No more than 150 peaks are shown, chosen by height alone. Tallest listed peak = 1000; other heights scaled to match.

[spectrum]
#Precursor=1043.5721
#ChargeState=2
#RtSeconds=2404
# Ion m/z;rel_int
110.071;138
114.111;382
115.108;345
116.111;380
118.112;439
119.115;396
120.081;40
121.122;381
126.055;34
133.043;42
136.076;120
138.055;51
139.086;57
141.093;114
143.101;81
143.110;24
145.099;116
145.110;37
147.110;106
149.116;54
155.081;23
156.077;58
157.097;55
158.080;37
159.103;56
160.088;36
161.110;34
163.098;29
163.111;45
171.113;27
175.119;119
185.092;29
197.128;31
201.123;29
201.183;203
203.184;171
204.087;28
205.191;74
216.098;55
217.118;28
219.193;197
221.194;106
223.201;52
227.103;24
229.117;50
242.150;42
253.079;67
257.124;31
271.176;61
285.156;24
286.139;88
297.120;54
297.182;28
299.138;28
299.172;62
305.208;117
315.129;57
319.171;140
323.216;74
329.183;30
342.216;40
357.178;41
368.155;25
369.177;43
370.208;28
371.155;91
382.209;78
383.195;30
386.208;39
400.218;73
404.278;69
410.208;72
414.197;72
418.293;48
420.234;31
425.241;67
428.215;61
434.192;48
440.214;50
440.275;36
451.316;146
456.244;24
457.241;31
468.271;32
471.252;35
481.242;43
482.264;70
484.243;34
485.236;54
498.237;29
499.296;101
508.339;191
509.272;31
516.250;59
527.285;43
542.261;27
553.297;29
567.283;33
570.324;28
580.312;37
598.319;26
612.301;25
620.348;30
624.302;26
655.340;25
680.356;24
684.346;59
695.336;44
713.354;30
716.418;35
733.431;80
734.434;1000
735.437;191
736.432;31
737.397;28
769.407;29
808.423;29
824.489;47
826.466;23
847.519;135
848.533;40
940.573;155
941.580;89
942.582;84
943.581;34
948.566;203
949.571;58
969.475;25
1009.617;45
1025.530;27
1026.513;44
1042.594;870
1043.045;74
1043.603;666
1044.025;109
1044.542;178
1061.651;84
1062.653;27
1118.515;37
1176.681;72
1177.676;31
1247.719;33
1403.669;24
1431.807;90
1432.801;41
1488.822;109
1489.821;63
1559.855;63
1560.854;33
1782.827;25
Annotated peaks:
- 451.316: y1 +K(itraq8)
- 508.339: y2 +G
- 734.434: y4 +PE
- 847.519: y5 +L
- 948.566: y6 +T
- 1061.651: y7 +I
- 1176.681: y8 +D
- 1247.719: y9 +A
- 1431.807: y11 +PS
- 1488.822: y12 +G
- 1559.855: y13 +A
- 229.117: b2 +VE
- 286.139: b3 +G
- 357.178: b4 +A
- 414.197: b5 +G
- 527.285: b6 +I
- 598.319: b7 +A
- 655.340: b8 +G
- 620.348: y3-NH3
- 716.418: y4-H2O
- 509.272: b6-H2O
- 580.312: b7-H2O
- 201.123: a2
- 329.183: a4
- 570.324: a7
- 242.150: int. AGI
- 299.172: int. GAGI
- 315.129: int. EGAG
- 371.155: int. PSAD
- 484.243: int. PSADI
- 114.111: reporter ion
- 115.108: reporter ion
- 116.111: reporter ion
- 118.112: reporter ion
- 119.115: reporter ion
- 121.122: reporter ion
- 735.437: y4 isotope
- 949.571: y6 isotope
- 1062.653: y7 isotope
- 1177.676: y8 isotope
- 1432.801: y11 isotope
- 1489.821: y12 isotope
- 1560.854: y13 isotope
Top hit: VEGAGIAGPSADITLPEGK(itraq8) (0.99)
Mass error: +1.7 ppm
Matched intensity: 43%
Bonds covered: 15 of 18
Observed mass: 2085.130 Da

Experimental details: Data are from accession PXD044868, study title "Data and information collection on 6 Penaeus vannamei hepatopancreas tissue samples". Taxonomy: Penaeus vannamei. Experimental condition: material: hepatopancreas; treatment: white spot syndrome virus infection; time: 12 h post infection. Proteolytic enzyme: trypsin. Spectra were acquired on Q Exactive HF.